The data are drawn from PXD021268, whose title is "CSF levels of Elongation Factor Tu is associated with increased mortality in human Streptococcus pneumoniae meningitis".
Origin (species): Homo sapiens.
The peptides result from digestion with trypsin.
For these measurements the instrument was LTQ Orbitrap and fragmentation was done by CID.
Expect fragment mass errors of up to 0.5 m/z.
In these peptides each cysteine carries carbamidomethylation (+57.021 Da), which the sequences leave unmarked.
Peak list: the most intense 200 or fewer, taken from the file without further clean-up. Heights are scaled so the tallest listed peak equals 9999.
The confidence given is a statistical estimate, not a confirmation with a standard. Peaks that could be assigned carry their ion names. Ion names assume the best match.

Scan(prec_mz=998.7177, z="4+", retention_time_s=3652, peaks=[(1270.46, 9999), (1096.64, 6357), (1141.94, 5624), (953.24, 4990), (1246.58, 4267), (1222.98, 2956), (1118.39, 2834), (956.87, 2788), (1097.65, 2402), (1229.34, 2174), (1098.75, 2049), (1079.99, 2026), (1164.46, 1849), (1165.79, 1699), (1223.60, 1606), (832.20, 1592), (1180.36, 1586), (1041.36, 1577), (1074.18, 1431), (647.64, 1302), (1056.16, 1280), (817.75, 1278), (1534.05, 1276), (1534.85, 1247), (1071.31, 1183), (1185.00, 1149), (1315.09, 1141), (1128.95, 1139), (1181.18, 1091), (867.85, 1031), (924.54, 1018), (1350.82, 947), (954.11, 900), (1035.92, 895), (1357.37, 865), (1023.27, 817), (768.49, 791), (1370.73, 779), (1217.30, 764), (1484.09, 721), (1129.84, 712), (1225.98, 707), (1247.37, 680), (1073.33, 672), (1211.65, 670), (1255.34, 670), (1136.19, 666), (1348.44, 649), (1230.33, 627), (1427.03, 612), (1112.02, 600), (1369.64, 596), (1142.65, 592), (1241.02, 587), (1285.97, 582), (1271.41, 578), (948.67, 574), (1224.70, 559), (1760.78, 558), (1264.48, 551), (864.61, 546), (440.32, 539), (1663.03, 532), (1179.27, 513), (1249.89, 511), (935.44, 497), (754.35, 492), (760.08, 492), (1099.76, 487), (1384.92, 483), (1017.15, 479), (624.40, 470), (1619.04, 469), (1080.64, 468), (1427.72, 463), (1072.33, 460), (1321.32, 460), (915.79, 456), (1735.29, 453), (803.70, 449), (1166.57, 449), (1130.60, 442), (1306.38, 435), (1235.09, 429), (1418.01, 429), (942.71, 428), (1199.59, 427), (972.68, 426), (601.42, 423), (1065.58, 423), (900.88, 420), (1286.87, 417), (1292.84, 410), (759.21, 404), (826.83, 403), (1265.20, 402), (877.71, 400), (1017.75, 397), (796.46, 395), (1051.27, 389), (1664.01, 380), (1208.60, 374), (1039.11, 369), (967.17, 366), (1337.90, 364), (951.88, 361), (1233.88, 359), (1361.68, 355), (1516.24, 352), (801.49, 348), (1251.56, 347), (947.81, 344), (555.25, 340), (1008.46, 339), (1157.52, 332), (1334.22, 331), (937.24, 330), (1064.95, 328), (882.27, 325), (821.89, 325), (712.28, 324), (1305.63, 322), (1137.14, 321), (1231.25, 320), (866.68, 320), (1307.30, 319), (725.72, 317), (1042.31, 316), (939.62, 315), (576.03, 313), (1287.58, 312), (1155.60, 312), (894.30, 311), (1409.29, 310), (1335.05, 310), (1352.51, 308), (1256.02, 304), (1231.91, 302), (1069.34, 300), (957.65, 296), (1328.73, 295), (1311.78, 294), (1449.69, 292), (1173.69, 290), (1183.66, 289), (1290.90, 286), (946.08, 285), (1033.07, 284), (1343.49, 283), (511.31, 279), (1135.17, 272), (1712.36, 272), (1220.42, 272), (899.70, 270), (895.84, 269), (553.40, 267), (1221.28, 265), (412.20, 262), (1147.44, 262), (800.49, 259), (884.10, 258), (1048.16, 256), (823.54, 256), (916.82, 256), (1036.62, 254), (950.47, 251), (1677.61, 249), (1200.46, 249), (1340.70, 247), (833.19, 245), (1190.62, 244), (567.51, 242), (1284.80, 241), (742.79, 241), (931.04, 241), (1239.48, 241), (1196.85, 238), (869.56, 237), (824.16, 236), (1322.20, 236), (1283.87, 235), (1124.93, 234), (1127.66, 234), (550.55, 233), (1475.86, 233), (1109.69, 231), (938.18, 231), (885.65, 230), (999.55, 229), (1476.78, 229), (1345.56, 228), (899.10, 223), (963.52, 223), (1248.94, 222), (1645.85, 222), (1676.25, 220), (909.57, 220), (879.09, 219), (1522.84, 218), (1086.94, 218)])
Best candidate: unidentified